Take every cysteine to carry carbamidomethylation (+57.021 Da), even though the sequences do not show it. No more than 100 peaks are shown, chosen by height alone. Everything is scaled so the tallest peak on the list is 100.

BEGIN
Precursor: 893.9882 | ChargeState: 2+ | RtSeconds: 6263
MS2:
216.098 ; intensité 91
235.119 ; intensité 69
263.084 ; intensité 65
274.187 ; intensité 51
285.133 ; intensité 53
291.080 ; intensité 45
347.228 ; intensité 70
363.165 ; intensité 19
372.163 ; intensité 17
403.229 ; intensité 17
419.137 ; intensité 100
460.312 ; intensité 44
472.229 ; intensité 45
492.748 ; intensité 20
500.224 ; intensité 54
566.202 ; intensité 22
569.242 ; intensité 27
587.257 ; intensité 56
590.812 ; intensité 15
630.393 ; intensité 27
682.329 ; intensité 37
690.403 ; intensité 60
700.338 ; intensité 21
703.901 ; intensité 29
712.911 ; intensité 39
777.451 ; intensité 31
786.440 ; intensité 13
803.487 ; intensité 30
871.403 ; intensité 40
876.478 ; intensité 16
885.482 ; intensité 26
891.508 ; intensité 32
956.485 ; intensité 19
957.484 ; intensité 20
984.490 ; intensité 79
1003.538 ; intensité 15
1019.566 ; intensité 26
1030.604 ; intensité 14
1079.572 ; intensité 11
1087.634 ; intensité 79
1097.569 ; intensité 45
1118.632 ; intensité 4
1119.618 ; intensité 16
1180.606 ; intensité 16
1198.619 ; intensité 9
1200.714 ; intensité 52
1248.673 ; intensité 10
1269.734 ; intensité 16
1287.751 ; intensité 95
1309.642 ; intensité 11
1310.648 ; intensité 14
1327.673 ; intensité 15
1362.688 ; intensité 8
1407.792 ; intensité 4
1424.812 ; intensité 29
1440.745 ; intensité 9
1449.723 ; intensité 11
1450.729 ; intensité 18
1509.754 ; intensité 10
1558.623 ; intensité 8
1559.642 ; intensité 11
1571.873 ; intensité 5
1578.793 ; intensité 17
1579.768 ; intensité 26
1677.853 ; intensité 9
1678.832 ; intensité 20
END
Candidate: SQFHSLGNLITELSLK (0.99)
PTMs: none; Chemical formula: C80H131N21O25; Calculated mass: 1785.9625 Da; Error: -0.4 ppm; Matched intensity: 64%; Source protein: Apolipoprotein B-100 (LOC123723740, A0A1S3M8S7); Protein positions: 3018-3033; Residues whose order the peaks leave open: S1-Q2, S14-K16
Ions assigned: 1287.75 y12; 216.10 b2; 1087.63 y10; 984.49 b9; 347.23 y3; 690.40 y6; 587.26 b5; 500.22 b4; 285.13 int FH; 1200.71 y11; 1097.57 b10; 472.23 a4; 460.31 y4; 871.40 b8; 712.91 y13++; 682.33 b6-H2O; 803.49 y7; 703.90 y13-H2O++; 1424.81 y13; 569.24 b5-H2O; 885.48 precursor-NH3++; 700.34 b6; 492.75 b9++; 363.17 b3; 1180.61 b11-H2O; 1269.73 y12-H2O; 1327.67 b12; 590.81 b11-H2O++; 1030.60 y9; 1310.65 b12-NH3; 786.44 y14++; 1079.57 b10-H2O; 1309.64 b12-H2O; 1509.75 b14-H2O; 1440.75 b13; 1198.62 b11; 1571.87 y14; 1407.79 y13-NH3

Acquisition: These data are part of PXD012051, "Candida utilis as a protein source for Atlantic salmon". Sampled organism(s): Salmo salar. Conditions of this sample: material: blood plasma. Proteins were subjected to digestion with trypsin. The peptides were measured on Q Exactive.